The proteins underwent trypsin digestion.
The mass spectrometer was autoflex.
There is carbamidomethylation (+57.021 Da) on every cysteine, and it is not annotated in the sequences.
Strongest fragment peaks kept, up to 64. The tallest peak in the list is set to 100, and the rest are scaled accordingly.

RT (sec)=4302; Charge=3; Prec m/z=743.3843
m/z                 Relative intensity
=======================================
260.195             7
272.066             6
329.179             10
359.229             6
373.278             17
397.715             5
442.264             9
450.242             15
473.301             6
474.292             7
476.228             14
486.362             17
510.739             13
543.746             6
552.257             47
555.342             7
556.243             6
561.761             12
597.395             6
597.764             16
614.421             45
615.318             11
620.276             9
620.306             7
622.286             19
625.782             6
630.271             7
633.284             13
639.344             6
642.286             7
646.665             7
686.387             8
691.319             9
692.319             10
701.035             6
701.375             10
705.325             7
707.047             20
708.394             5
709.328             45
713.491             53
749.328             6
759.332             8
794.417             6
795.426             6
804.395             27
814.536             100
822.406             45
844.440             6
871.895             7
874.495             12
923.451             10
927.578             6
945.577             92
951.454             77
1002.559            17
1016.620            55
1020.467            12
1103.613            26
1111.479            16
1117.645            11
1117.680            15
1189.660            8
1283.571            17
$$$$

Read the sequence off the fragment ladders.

Precursor: m/z 743.3843; charge: 3+; neutral mass: 2227.131 Da.

y series, read from the C-terminus, starting from water plus a proton (19.018):
y2 260.195: +241.177 = a gap that may be K + L/I (this step gives no order)
y3 373.278: +113.083 = L/I
y4 486.362: +113.084 = L/I
y5 614.421: +128.059 = Q
y6 713.491: +99.070 = V
y7 814.536: +101.045 = T
y8 945.577: +131.041 = M
y9 1016.620: +71.043 = A
y10 1117.680: +101.060 = T
Delta mass, final y ion to intact peptide (MH+): 1110.46 = an unassigned stretch

Start at 1.007 (a proton) and follow the b series from the N-terminus:
b? 450.242: +449.235 = an unassigned stretch
b? 622.286: +172.044 = a gap that may be D + G (this step gives no order)
b? 709.328: +87.042 = S
b? 822.406: +113.078 = L/I
b? 951.454: +129.048 = E
b? 1111.479: +160.025 = C(+57.02)
b? 1283.571: +172.092 = a gap that may be A + T (this step gives no order)

Combined: {449.235}{172.044}SLECTAMTVQLL{241.177}. These steps give only the mass of each gap. L = Leu or Ile.

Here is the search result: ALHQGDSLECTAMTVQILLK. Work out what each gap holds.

ALHQ accounts for the 449.235 gap (calc. 449.239).
GD accounts for the 172.044 gap (calc. 172.048).
LK accounts for the 241.177 gap (calc. 241.179).
Peptide mass: 2227.134 Da (calculated).

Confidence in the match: confident, 99%
Ions assigned:
y7 814.536
y8 945.577
b9 951.454
y9 1016.620
y6 713.491
y5 614.421
b8 822.406
b7 709.328
b8-H2O 804.395
b6 622.286
b12 1283.571
y4 486.362
y3 373.278
b10 1111.479
b11-H2O²⁺ 597.764
y10 1117.680
b4 450.242
b9²⁺ 476.228
b12-H2O²⁺ 633.284
a9 923.451
int TVQ 329.179
int TVQI 442.264
b7-H2O 691.319
b12²⁺ 642.286
y2 260.195
b16²⁺ 871.895
y14-NH3²⁺ 795.426
b10²⁺ 556.243
y11²⁺ 639.344
y5-NH3 597.395
b14-H2O²⁺ 749.328
y8-H2O 927.578
a8 794.417
y8²⁺ 473.301